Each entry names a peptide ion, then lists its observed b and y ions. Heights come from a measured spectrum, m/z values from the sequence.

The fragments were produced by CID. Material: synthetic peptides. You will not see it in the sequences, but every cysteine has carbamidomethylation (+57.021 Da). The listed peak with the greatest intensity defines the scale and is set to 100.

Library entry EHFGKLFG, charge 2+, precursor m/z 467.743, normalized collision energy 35
(668.377 m/z, 100) = y6
(521.308 m/z, 52) = y5
(267.109 m/z, 40) = b2
(430.227 m/z, 32) = b7(2+)
(403.221 m/z, 30) = y7(2+)
(223.108 m/z, 20) = y2
(414.177 m/z, 19) = b3
(336.192 m/z, 7) = y3
(261.158 m/z, 6) = y5(2+)
(712.378 m/z, 5) = b6
(300.150 m/z, 4) = b5(2+)
(599.294 m/z, 3) = b5
(334.692 m/z, 2) = y6(2+)
(356.692 m/z, 2) = b6(2+)

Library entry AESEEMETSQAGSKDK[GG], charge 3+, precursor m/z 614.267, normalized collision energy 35
(820.857 m/z, 100) = y14(2+)
(648.331 m/z, 27) = y5
(712.820 m/z, 16) = y12(2+)
(777.341 m/z, 11) = y13(2+)
(582.778 m/z, 10) = y10(2+)
(591.310 m/z, 10) = y4
(201.087 m/z, 9) = b2
(719.368 m/z, 9) = y6
(518.257 m/z, 6) = y9(2+)
(677.245 m/z, 5) = b6
(847.427 m/z, 5) = y7
(467.733 m/z, 4) = y8(2+)
(790.823 m/z, 4) = b15(2+)
(885.378 m/z, 4) = y15(2+)
(261.156 m/z, 3) = y1
(360.188 m/z, 3) = y6(2+)
(504.278 m/z, 3) = y3
(546.204 m/z, 3) = b5
(806.287 m/z, 3) = b7
(288.119 m/z, 2) = b3
(376.183 m/z, 2) = y2
(417.162 m/z, 2) = b4
(424.217 m/z, 2) = y7(2+)
(733.309 m/z, 1) = b14(2+)
(907.335 m/z, 1) = b8
(994.367 m/z, 1) = b9

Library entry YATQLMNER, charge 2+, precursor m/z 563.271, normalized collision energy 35
(549.245 m/z, 100) = y4
(446.221 m/z, 79) = y7(2+)
(662.329 m/z, 79) = y5
(891.435 m/z, 57) = y7
(418.204 m/z, 43) = y3
(790.388 m/z, 34) = y6
(577.298 m/z, 29) = b5
(235.108 m/z, 28) = b2
(708.339 m/z, 23) = b6
(304.162 m/z, 21) = y2
(464.214 m/z, 18) = b4
(336.155 m/z, 15) = b3
(175.119 m/z, 8) = y1
(951.424 m/z, 7) = b8
(962.472 m/z, 7) = y8
(481.740 m/z, 6) = y8(2+)
(822.381 m/z, 5) = b7
(395.697 m/z, 3) = y6(2+)

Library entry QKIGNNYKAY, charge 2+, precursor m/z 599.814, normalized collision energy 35
(509.277 m/z, 100) = b9(2+)
(942.468 m/z, 56) = y8
(829.384 m/z, 36) = y7
(253.118 m/z, 23) = y2
(473.759 m/z, 21) = b8(2+)
(370.245 m/z, 20) = b3
(544.277 m/z, 15) = y4
(381.213 m/z, 13) = y3
(182.081 m/z, 11) = y1
(818.416 m/z, 11) = b7
(946.510 m/z, 11) = b8
(1017.548 m/z, 11) = b9
(658.320 m/z, 10) = y5
(535.785 m/z, 7) = y9(2+)
(257.161 m/z, 5) = b2
(471.738 m/z, 5) = y8(2+)
(409.711 m/z, 3) = b7(2+)
(427.266 m/z, 3) = b4
(655.352 m/z, 3) = b6
(772.362 m/z, 3) = y6
(1070.563 m/z, 3) = y9
(541.309 m/z, 2) = b5

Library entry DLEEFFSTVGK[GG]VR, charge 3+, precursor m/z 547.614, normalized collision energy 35
(706.862 m/z, 100) = y11(2+)
(642.341 m/z, 56) = y10(2+)
(573.347 m/z, 23) = y4
(229.118 m/z, 19) = b2
(577.819 m/z, 19) = y9(2+)
(504.285 m/z, 15) = y8(2+)
(430.751 m/z, 12) = y7(2+)
(336.711 m/z, 6) = y5(2+)
(358.161 m/z, 6) = b3
(487.203 m/z, 6) = b4
(516.325 m/z, 5) = y3
(1007.563 m/z, 5) = y8
(634.272 m/z, 4) = b5
(672.415 m/z, 4) = y5
(860.495 m/z, 4) = y7
(258.666 m/z, 3) = y3(2+)
(274.187 m/z, 3) = y2
(287.177 m/z, 3) = y4(2+)
(387.235 m/z, 3) = y6(2+)
(781.340 m/z, 3) = b6
(175.119 m/z, 2) = y1
(763.404 m/z, 2) = y12(2+)
(773.463 m/z, 2) = y6
(1154.632 m/z, 2) = y9
(868.372 m/z, 1) = b7
(969.420 m/z, 1) = b8
(1283.674 m/z, 1) = y10

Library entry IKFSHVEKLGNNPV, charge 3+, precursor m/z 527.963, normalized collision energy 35
(670.852 m/z, 100) = y12(2+)
(684.375 m/z, 77) = b12(2+)
(215.139 m/z, 53) = y2
(734.899 m/z, 52) = y13(2+)
(627.354 m/z, 23) = b11(2+)
(613.346 m/z, 17) = b5
(870.468 m/z, 15) = y8
(485.279 m/z, 14) = b8(2+)
(741.425 m/z, 12) = y7
(597.317 m/z, 11) = y11(2+)
(242.186 m/z, 10) = b2
(553.801 m/z, 10) = y10(2+)
(435.738 m/z, 9) = y8(2+)
(356.711 m/z, 7) = b6(2+)
(500.246 m/z, 6) = y5
(712.414 m/z, 6) = b6
(421.232 m/z, 5) = b7(2+)
(570.332 m/z, 5) = b10(2+)
(841.457 m/z, 5) = b7
(969.552 m/z, 5) = b8
(329.182 m/z, 2) = y3
(389.255 m/z, 2) = b3
(443.225 m/z, 2) = y4
(476.287 m/z, 2) = b4
(541.821 m/z, 2) = b9(2+)
(732.902 m/z, 2) = b13(2+)